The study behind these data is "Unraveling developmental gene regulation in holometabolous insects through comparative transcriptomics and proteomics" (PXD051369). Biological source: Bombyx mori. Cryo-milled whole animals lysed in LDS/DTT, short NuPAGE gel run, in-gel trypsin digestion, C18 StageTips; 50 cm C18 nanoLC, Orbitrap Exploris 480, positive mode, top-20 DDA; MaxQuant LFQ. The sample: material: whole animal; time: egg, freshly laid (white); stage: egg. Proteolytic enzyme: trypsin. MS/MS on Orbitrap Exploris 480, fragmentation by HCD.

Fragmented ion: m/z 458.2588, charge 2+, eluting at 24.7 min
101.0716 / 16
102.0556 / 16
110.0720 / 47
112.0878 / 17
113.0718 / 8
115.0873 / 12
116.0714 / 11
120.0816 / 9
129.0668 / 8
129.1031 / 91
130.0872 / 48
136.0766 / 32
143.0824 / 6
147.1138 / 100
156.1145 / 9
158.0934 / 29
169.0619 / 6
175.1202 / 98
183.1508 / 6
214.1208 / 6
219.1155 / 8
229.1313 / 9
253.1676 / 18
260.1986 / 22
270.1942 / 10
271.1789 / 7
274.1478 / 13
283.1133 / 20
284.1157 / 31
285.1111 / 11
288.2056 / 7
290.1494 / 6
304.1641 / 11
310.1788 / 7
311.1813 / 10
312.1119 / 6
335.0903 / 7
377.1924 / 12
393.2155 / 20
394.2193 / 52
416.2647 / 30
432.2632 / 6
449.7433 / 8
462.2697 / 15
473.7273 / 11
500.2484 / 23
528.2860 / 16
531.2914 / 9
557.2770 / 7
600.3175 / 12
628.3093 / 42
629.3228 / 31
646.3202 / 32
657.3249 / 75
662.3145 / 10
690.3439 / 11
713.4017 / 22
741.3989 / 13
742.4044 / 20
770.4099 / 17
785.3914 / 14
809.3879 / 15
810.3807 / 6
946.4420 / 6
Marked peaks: 112.0878 -> Imm-R-NH3; 158.0934 -> y1-NH3; 175.1202 -> y1; 253.1676 -> b2-NH3; 270.1942 -> b2; 271.1789 -> y2-NH3; 288.2056 -> y2; 416.2647 -> y4; 449.7433 -> precursor-NH3++; 500.2484 -> b4; 531.2914 -> y5; 557.2770 -> b5; 600.3175 -> a6; 628.3093 -> b6; 646.3202 -> y6; 713.4017 -> a7; 741.3989 -> b7; 785.3914 -> y7-NH3
Proposed peptide: LRDDGAIR (0.99)
Modified residues: none
Molecular formula: C37H66N14O13
Measured neutral mass: 914.503 Da